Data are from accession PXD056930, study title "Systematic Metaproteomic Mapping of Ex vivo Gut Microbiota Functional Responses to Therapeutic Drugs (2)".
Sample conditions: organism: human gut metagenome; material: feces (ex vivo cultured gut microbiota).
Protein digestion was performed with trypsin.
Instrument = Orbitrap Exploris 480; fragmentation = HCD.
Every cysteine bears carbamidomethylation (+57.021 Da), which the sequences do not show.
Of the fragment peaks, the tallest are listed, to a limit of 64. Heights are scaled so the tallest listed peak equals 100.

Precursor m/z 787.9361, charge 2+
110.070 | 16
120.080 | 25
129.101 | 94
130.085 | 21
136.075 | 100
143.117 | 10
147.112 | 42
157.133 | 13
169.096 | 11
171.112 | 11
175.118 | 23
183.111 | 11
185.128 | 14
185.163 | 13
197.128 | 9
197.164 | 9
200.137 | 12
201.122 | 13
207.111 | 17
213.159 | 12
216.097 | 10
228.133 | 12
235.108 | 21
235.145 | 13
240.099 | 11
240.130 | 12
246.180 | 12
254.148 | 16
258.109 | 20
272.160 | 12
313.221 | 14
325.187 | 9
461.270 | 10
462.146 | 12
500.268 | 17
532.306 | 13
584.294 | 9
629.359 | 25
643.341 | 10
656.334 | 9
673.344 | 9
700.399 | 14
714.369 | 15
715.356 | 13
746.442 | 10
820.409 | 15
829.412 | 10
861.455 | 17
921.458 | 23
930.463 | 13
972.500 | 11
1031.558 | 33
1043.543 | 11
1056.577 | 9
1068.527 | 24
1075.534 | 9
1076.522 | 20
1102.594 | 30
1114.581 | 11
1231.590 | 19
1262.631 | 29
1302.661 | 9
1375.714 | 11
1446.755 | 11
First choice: KALCAGIDTLANTVK
Confidence in the match: 99%
Calculated mass: 1573.8498 Da
Precursor error: +5.0 ppm
Bonds covered: 12 of 14
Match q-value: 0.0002
Measured neutral mass: 1573.858 Da
Annotation: y(1)-18 129.101, y(1)-17 130.085, y(1) 147.112, b(2)-17 183.111, b(2) 200.137, y(2) 246.180, b(3) 313.221, y(4) 461.270, y(5) 532.306, b(13)-18^2 656.334, y(14)-17^2 715.356, y(7) 746.442, b(8) 829.412, y(8) 861.455, b(9) 930.463, y(10) 1031.558, b(10) 1043.543, y(11) 1102.594, b(11) 1114.581, y(12) 1262.631, y(13) 1375.714, y(14) 1446.755